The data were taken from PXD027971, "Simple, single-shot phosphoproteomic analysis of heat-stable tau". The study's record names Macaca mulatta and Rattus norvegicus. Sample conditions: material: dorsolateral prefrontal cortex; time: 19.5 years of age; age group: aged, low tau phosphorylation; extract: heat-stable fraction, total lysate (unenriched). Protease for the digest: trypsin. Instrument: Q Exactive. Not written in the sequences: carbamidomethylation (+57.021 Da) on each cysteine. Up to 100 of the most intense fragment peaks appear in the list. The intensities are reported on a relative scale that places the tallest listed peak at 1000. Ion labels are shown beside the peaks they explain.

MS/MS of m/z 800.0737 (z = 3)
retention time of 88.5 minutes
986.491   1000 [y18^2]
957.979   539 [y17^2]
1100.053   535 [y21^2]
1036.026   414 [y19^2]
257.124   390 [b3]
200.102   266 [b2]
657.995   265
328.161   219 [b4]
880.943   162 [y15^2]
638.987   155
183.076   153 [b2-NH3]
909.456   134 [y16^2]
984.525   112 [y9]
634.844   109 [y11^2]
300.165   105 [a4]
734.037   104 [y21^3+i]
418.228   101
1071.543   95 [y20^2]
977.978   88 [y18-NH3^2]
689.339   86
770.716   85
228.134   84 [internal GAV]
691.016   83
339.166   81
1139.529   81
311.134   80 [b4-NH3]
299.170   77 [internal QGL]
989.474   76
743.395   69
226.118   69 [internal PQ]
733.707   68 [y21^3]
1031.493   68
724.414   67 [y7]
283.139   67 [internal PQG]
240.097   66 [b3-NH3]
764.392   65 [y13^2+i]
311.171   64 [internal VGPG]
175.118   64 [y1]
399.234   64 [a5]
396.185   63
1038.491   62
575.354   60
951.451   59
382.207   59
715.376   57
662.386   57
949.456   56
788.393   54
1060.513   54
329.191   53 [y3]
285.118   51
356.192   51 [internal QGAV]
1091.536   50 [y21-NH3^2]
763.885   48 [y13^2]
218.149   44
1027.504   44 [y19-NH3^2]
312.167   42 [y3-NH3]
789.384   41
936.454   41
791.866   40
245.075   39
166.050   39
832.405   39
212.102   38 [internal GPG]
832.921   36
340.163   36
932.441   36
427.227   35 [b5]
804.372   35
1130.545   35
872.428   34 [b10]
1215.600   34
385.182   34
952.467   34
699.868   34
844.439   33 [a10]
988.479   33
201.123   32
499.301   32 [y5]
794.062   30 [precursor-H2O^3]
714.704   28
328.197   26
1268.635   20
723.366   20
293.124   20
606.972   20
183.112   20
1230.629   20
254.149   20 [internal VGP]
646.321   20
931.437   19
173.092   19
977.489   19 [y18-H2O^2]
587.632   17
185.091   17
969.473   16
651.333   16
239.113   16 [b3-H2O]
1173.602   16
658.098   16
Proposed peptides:
1) AQGAVGPGPHEEQRPYPQGLPGR, 99%
PTMs: none
Chemical formula: C104H160N34O32
Precursor error: +2.3 ppm
Explained intensity: 68%
Backbone bonds with an ion: 14 of 22
Measured neutral mass: 2397.199 Da
Stretches of unproven order: A1-Q2, P9-H10, Q13-R14, P15-Y16, P17-Q18, G19-L20, P21-G22